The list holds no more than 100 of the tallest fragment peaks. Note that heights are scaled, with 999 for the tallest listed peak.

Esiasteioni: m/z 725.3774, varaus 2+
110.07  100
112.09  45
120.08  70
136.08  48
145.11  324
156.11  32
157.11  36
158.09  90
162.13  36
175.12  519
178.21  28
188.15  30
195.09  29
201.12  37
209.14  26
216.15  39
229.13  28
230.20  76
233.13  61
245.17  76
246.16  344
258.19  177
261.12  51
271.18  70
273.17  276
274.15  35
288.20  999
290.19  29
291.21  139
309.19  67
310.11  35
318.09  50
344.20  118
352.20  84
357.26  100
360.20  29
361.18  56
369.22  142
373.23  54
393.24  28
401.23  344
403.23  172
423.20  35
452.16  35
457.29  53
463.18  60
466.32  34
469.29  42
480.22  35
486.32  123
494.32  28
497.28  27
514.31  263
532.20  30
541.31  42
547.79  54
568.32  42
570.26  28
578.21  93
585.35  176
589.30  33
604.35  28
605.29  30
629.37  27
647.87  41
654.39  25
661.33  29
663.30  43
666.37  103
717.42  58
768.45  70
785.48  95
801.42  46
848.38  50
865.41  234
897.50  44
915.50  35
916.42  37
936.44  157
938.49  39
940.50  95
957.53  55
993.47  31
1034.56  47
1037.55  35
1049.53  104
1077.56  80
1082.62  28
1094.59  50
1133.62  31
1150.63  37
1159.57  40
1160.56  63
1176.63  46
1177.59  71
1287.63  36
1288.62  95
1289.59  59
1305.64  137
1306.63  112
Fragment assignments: 288.20 y2, 175.12 y1, 401.23 b2, 145.11 tag ion, 273.17 b1, 514.31 b3, 865.41 y7, 585.35 b4, 403.23 y3, 936.44 y8, 486.32 a3, 1049.53 y9, 578.21 internal PYSDD, 158.09 y1-NH3, 245.17 a1, 1177.59 y10, 271.18 y2-NH3, 1160.56 y10-NH3, 233.13 internal PY-CO, 463.18 internal PYSD, 373.23 a2, 261.12 internal PY, 848.38 y7-NH3, 318.09 internal SDD, 136.08 Imm-Y, 112.09 Imm-R-NH3, 568.32 b4-NH3, 1159.57 y10-H2O, 157.11 y1-H2O, 605.29 y5, 497.28 b3-NH3
Top candidate: [iTRAQ4plex]-QQLAPYSDDLR
Assignment confidence: secure, 99%
Modified residues: an iTRAQ 4-plex tag on the N-terminus | Chemical formula: C60[13C]3H100N17[15N]O21 | Mass error: +1.5 ppm | Cleavages seen: 8 of 10 | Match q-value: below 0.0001 | Taxon: Bos taurus

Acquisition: Organism: Mus musculus. The sample: material: sperm; itraq mix: Cmtm4 knockout and wild type. Digest: trypsin. Note that the instrument was Q Exactive.